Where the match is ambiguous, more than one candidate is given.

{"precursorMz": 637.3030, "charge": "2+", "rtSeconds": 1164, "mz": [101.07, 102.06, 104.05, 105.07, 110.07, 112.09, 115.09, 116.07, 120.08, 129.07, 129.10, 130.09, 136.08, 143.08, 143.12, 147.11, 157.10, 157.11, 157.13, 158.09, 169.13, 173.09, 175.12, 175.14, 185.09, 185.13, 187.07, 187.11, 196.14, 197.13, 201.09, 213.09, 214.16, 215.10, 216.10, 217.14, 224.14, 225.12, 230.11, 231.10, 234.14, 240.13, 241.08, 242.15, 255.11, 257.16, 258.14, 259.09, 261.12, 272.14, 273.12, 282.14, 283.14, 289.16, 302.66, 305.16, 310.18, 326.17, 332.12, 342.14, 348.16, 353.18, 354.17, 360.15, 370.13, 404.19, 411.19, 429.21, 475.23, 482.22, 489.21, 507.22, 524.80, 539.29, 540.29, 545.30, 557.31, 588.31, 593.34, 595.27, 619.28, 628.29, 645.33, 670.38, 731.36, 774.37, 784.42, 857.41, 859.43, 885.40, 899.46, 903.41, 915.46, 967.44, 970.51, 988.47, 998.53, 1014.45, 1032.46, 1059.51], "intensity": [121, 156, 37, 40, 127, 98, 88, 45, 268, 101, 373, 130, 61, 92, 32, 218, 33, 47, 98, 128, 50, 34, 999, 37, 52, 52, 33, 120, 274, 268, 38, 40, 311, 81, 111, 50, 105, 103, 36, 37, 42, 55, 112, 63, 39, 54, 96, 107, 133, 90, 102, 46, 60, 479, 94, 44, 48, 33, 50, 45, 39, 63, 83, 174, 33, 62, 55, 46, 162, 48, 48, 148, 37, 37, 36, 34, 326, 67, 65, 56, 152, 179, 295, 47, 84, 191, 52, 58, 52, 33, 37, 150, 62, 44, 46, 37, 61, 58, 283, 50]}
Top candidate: QIEEEGLADNR, very high, 99%
Mods: none
Calculated mass: 1272.5946 Da
Source protein: Coatomer subunit gamma (EmuJ_000129600, A0A087VZ69)
Protein positions: 239-249
Organism: Echinococcus multilocularis
Precursor neutral mass: 1272.591 Da
Order not fixed by the main ion series: Q1-I2
Assignments:
| m/z | ion |
|---|---|
| 101.07 | a1 |
| 102.06 | E immonium |
| 112.09 | R-NH3 immonium |
| 157.11 | y1-H2O |
| 158.09 | y1-NH3 |
| 175.12 | y1 |
| 214.16 | a2 |
| 224.14 | b2-H2O |
| 225.12 | b2-NH3 |
| 242.15 | b2 |
| 272.14 | y2-NH3 |
| 289.16 | y2 |
| 353.18 | b3-H2O |
| 354.17 | b3-NH3 |
| 404.19 | y3 |
| 475.23 | y4 |
| 482.22 | b4-H2O |
| 588.31 | y5 |
| 628.29 | p-H2O 2+ |
| 645.33 | y6 |
| 774.37 | y7 |
| 885.40 | y8-H2O |
| 903.41 | y8 |
| 967.44 | b9-H2O |
| 1014.45 | y9-H2O |
| 1032.46 | y9 |
Another precursor seems to contribute: DVAEQGEELQR, charge 2, m/z 637.30; its peaks: b2 215.10, y4 545.30, y6 731.36, y7 859.43, y8 988.47, y9 1059.51

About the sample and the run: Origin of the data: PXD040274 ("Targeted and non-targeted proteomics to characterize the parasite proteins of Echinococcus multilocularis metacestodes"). Sample organism: Echinococcus multilocularis. The study characterises the proteome of in vitro grown Echinococcus multilocularis metacestodes, comparing vesicle tissue, vesicle fluid and conditioned culture medium, plus vesicle fluid from infected mice, and uses targeted proteomics to follow uptake of HA-tagged antigen B subunits. Peptides were produced with trypsin as the protease. The fragments were produced by HCD.